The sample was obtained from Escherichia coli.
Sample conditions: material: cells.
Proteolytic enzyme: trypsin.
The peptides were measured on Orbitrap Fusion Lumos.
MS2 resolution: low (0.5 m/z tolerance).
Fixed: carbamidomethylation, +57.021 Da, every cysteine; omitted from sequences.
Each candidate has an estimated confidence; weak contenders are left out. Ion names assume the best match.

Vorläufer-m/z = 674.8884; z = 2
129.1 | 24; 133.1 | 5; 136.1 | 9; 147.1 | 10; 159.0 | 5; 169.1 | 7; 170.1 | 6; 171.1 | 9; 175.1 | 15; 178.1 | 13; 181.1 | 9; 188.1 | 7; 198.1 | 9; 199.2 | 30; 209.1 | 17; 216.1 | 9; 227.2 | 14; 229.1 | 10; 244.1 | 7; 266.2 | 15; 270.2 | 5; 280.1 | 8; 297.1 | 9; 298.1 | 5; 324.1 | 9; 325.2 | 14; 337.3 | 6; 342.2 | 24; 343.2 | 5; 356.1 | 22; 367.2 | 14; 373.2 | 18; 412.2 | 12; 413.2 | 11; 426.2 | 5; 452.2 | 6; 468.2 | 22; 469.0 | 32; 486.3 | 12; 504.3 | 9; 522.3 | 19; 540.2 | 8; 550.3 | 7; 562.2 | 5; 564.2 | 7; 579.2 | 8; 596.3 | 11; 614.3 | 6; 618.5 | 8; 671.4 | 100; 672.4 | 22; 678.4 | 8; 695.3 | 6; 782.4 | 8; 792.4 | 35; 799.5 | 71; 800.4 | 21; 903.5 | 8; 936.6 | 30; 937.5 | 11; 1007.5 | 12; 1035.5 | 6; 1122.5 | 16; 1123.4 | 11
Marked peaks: {"175.1": "y1", "373.2": "y3", "486.3": "y4", "614.3": "y5", "671.4": "y6", "799.5": "y7", "936.6": "y8", "469.0": "y8^2", "1007.5": "y9", "504.3": "y9^2", "1122.5": "y10", "618.5": "y11^2", "227.2": "b2", "342.2": "b3", "413.2": "b4", "550.3": "b5", "678.4": "b6", "356.1": "y3-17", "468.2": "y4-18", "596.3": "y5-18", "782.4": "y7-17", "209.1": "b2-18", "324.1": "b3-18", "325.2": "b3-17", "199.2": "a2", "522.3": "a5", "672.4": "y6 M+1", "800.4": "y7 M+1", "937.5": "y8 M+1", "1123.4": "y10 M+1"}
Top candidate: LLDAHKGQLPTR [near certain, 99%]
Modified residues: none
Formula: C59H101N19O17
Cleavages seen: 10 of 11
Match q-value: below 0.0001
Taxon: Escherichia coli